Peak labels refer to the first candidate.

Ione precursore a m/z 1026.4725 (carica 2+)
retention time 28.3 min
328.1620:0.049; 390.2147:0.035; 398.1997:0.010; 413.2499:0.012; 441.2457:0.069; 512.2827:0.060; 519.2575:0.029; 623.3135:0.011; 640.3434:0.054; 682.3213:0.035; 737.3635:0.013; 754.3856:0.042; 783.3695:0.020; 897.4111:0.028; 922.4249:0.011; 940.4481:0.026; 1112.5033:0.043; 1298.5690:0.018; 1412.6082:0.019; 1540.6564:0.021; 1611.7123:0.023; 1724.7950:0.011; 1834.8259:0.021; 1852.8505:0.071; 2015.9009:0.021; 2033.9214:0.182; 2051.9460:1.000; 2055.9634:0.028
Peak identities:
  390.2147 y3
  519.2575 y4
  682.3213 y5
  783.3695 y6
  897.4111 y7
  1112.5033 y9
  1298.5690 y11
  1412.6082 y12
  1540.6564 y13
  1611.7123 y14
  1724.7950 y15
  1852.8505 y16
  328.1620 b3
  441.2457 b4
  512.2827 b5
  640.3434 b6
  754.3856 b7
  940.4481 b9
  1834.8259 y16-H2O
  623.3135 b6-NH3
  737.3635 b7-NH3
  413.2499 a4
  2051.9460 p
Peptide matches: {"AQQIAQNGESQNTYEGWK": "almost certain"}
PTMs: none; Formula: C87H130N26O32; Calculated monoisotopic mass: 2050.9344 Da; Precursor mass error: -1.9 ppm; Explained intensity: 87%; Bond coverage: 12 of 17; Neutral mass: 2050.930 Da; Stretches of unproven order: A1-Q2, G8-E9, S10-Q11, G16-K18

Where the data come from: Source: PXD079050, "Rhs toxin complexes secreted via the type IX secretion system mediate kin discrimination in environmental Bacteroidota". Sample origin: Chryseobacterium nematophagum. Recorded for this sample: material: culture supernatant (secreted proteins); genotype: wild type; time: overnight culture; extract: TCA precipitation. Enzyme: trypsin. Source instrument: timsTOF HT.